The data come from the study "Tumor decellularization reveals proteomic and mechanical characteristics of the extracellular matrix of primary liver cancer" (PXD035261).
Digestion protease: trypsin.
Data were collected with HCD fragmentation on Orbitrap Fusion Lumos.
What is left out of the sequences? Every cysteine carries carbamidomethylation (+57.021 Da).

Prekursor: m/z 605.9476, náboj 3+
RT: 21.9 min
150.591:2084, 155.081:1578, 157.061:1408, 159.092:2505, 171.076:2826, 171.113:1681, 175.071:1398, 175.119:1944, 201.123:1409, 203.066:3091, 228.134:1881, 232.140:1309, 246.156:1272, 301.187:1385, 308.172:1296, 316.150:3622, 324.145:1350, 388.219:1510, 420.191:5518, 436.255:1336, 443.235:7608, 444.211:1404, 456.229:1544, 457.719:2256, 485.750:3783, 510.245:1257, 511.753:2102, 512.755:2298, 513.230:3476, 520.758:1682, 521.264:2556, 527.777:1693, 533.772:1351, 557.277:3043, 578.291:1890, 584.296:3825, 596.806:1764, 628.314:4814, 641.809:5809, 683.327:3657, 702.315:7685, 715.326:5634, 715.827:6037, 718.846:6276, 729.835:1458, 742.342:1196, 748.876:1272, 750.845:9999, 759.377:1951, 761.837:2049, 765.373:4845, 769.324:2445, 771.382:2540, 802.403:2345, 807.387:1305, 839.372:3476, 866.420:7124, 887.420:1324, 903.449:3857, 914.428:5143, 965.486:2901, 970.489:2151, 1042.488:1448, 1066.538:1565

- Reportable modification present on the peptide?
  Yes, the peptide carries oxidation on M5.

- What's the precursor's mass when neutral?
  (m/z − 1.00728) × 3 = 1814.821 Da.

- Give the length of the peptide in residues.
  Length: 17 residues.

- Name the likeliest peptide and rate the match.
  SDIAM[Oxidation]DTTVTHATSHGR 0.99

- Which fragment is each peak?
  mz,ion
175.07,a2
175.12,y1
203.07,b2
232.14,y2
316.15,b3
456.23,y4
533.77,y10^2+
557.28,y5
584.30,y11^2+
628.31,y6
641.81,y12^2+
683.33,y13-CH4SO^2+
715.33,y13^2+
715.83,y13^2+ iso1
718.85,y14-CH4SO^2+
750.85,y14^2+
765.37,y7
807.39,y15^2+
866.42,y8
965.49,y9
1066.54,y10

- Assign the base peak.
  It is y14^2+ at m/z 750.845: the last 14 residues (AMDTTVTHATSHGR), charge 2+.

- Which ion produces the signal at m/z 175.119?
  The signal at m/z 175.119 is annotated y1: the last residue (R), charge 1+.

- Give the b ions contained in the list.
  b2 and b3.

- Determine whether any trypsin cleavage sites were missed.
  Missed sites: 0.